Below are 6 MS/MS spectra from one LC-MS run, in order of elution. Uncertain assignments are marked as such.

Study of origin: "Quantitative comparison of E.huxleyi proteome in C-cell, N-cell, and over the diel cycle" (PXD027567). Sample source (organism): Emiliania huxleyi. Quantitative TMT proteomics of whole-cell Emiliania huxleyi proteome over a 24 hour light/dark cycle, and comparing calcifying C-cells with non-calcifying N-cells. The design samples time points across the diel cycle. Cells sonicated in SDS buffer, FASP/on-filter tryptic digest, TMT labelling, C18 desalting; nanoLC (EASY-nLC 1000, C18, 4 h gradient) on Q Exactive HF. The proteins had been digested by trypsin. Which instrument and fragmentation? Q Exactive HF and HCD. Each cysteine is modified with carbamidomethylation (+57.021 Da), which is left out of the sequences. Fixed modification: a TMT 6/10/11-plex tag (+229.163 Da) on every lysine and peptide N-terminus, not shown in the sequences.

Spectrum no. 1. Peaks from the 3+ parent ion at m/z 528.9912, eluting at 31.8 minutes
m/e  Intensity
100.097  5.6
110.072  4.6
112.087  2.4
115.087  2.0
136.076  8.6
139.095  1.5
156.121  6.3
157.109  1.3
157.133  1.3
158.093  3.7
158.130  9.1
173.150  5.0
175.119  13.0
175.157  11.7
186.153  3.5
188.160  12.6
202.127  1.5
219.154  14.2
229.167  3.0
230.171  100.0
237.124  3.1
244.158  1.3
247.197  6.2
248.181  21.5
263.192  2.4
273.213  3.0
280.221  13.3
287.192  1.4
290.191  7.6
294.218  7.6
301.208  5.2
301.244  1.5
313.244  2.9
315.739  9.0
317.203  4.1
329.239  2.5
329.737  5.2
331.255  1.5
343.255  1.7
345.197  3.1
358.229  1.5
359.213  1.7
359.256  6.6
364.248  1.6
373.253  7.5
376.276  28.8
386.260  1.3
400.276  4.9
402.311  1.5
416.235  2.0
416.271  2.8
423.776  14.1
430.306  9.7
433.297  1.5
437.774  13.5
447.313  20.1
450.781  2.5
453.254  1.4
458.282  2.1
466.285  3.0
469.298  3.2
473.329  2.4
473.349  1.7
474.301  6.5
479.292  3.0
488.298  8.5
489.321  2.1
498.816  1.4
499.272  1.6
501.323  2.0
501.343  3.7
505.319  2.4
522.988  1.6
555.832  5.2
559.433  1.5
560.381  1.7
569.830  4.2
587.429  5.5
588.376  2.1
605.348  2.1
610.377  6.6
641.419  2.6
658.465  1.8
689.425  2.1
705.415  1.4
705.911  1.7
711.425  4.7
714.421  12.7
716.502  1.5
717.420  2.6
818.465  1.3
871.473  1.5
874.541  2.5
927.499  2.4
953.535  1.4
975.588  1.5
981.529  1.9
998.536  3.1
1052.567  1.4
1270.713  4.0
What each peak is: no assignments
First choice: none found
Measured neutral mass: 1583.952 Da

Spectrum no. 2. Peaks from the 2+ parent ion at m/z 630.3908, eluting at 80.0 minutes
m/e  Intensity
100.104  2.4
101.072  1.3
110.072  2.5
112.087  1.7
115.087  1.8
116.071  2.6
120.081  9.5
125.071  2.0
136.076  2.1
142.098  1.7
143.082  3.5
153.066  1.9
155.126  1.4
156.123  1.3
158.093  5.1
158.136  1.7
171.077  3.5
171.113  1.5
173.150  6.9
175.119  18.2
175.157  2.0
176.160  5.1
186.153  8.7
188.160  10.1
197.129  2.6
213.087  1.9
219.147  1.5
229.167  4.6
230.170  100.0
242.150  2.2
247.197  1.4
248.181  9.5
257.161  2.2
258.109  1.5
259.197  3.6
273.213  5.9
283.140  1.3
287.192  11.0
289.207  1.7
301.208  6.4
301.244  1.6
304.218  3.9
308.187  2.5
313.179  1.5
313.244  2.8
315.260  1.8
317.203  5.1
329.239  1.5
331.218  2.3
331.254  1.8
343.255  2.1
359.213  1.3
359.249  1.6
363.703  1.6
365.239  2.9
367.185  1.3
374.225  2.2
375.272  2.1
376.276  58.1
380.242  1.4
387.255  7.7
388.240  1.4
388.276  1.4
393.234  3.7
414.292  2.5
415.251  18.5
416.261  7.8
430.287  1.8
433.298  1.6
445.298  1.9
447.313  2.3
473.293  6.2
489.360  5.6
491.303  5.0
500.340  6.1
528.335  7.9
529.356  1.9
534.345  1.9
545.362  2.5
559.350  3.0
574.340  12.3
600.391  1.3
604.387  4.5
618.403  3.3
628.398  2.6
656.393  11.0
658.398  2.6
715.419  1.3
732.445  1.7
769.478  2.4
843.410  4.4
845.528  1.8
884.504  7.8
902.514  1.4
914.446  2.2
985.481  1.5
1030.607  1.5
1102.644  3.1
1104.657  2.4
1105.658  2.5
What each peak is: tag ion (230.17); y1 (376.28); b2 (415.25); b1 (287.19); b4 (656.39); b3 (528.34); b6 (884.50); a2 (387.26); y2-H2O (473.29); a3 (500.34); y2 (491.30); y3 (604.39); a1 (259.20); a4 (628.40); b5 (769.48); y5 (845.53); y4 (732.45); y1-NH3 (359.25); y4-NH3 (715.42); imm Q (101.07)
First choice: GQLQLDK, 90%
Calculated monoisotopic mass: 1258.7651 Da
Mass error: +1.6 ppm
Matched intensity: 50%
Bond coverage: 6 of 6
Taxon: Emiliania huxleyi
Measured neutral mass: 1258.767 Da
Probable second peptide in the scan: YFSTDAAVR (2+, m/z 629.84): y1 (175.12); y4 (416.26); b5 (843.41); b6 (914.45); b7 (985.48)

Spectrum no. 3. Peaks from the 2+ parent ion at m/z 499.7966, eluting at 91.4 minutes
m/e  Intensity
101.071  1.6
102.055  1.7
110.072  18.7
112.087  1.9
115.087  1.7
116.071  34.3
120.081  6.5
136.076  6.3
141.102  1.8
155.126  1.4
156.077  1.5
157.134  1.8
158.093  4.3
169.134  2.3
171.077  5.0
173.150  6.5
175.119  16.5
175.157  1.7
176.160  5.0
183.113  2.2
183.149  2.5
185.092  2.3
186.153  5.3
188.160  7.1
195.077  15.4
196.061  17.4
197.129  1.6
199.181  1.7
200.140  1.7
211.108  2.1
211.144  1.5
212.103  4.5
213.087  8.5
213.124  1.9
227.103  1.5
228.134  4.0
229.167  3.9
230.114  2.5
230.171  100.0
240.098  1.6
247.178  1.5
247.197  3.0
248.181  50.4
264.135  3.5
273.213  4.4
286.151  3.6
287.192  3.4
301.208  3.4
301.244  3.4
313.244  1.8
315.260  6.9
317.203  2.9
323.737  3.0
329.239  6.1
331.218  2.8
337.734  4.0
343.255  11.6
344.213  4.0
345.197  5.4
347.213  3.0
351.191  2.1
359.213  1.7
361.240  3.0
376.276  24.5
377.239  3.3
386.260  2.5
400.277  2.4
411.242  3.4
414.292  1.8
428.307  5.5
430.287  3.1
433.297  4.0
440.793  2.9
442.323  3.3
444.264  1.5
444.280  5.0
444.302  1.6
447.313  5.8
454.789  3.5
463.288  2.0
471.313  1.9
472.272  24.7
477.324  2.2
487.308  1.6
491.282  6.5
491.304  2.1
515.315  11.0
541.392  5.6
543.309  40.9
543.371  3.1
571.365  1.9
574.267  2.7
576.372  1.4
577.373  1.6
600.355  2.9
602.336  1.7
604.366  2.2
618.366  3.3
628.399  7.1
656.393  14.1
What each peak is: tag ion (230.17); b4 (543.31); y1 (116.07); b3 (472.27); b5 (656.39); a4 (515.32); y2-NH3 (213.09); a5 (628.40); p-NH3(2+) (491.28); a3 (444.28); y2-H2O (212.10); b2 (344.21); b1 (287.19); y2 (230.11); imm Q (101.07)
First choice: GGQALLNP, 90%
Calculated monoisotopic mass: 997.5759 Da
Mass error: +2.7 ppm
Matched intensity: 41%
Bond coverage: 7 of 7
Measured neutral mass: 997.579 Da

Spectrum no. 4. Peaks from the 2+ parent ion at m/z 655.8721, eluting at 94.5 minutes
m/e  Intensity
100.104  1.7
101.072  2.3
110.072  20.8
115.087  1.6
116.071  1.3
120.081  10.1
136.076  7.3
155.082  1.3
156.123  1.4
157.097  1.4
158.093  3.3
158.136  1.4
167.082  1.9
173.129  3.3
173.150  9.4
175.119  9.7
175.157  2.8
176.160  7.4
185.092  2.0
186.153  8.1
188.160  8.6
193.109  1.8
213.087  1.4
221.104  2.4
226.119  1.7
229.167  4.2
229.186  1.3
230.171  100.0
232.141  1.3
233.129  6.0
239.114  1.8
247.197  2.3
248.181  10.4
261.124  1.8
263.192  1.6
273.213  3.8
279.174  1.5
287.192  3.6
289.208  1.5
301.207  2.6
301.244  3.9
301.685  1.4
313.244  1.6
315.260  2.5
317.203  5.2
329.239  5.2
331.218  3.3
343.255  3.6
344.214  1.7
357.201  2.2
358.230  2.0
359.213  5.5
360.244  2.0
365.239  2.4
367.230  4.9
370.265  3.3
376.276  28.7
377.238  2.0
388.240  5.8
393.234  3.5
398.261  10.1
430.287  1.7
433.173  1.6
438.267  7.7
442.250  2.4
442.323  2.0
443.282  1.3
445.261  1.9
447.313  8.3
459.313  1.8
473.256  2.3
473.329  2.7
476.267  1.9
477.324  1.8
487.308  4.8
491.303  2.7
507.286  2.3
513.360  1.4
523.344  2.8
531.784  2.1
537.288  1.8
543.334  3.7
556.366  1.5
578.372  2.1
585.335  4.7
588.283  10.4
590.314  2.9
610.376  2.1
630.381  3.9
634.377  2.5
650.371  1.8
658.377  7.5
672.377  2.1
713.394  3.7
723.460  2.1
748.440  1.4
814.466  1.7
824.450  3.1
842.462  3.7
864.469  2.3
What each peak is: tag ion (230.17); y1 (376.28); b4 (588.28); imm F (120.08); b1 (287.19); y2 (523.34); b3 (473.26); y4 (723.46); y3 (610.38); a3 (445.26); b2 (344.21)
First choice: GGEDLSFK, 90%
Calculated monoisotopic mass: 1309.7284 Da
Mass error: +1.0 ppm
Matched intensity: 35%
Bond coverage: 7 of 7
Taxon: Emiliania huxleyi
Measured neutral mass: 1309.730 Da

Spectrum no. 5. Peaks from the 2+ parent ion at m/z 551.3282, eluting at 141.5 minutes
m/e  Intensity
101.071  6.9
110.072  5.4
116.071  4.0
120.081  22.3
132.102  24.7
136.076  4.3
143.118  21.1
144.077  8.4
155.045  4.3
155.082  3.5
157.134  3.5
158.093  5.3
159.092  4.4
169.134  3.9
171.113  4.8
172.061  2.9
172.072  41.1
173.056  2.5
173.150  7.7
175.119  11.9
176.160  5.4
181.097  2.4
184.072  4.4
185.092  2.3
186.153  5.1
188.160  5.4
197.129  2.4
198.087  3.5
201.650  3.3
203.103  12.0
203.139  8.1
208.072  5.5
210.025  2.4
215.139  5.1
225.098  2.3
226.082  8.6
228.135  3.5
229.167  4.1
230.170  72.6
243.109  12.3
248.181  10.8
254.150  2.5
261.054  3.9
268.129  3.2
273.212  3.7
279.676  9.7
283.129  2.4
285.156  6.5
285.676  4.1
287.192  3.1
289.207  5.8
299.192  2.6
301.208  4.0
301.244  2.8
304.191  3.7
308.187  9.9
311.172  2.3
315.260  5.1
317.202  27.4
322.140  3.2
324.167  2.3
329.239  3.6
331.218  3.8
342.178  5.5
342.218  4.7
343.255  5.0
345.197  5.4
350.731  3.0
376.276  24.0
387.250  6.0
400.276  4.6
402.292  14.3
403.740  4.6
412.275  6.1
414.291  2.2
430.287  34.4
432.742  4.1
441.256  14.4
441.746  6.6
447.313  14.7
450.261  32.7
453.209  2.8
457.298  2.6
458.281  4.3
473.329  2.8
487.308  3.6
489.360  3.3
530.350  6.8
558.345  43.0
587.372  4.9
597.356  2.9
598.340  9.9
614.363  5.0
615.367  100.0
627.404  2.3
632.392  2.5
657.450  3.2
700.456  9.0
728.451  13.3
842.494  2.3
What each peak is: no assignments
First choice: unassigned
Measured neutral mass: 1100.642 Da

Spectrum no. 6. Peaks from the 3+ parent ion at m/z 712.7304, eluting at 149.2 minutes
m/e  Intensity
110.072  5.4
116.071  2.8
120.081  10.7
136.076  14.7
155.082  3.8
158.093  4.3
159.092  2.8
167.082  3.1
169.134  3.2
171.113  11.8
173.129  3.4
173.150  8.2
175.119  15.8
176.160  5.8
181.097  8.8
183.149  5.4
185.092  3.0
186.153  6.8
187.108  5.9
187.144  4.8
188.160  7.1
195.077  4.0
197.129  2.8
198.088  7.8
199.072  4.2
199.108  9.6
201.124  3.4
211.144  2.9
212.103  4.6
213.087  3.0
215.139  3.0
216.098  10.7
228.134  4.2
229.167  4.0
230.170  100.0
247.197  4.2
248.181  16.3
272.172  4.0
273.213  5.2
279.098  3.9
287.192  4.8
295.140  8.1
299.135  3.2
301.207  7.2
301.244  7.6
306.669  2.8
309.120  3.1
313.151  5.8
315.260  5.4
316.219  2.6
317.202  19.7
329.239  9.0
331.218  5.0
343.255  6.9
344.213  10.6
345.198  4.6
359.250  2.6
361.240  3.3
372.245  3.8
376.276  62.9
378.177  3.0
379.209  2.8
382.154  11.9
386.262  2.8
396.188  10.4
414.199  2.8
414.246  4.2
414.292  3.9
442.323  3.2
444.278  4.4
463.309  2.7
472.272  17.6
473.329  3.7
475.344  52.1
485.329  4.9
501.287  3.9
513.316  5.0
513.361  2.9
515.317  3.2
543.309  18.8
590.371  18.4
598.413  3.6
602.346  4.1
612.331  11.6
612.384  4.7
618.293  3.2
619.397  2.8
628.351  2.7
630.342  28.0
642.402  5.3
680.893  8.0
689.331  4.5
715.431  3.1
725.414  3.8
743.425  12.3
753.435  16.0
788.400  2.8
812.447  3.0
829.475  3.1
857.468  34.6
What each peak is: tag ion (230.17); y1 (376.28); y2 (475.34); b6 (857.47); b4 (630.34); b3 (543.31); y3 (590.37); b2 (472.27); y4 (753.44); imm Y (136.08); b5 (743.43); b4-H2O (612.33); b1 (344.21); NPT-H2O internal (295.14); NPT internal (313.15); a2 (444.28); a4 (602.35); b5-H2O (725.41); a3 (515.32); a5 (715.43); a6 (829.48); PTNT internal (414.20); a1 (316.22); y1-NH3 (359.25)
First choice: NQASLNPTNTLYDVK, 99%
Calculated monoisotopic mass: 2135.1628 Da
Mass error: +3.1 ppm
Matched intensity: 52%
Bond coverage: 10 of 14
Measured neutral mass: 2135.169 Da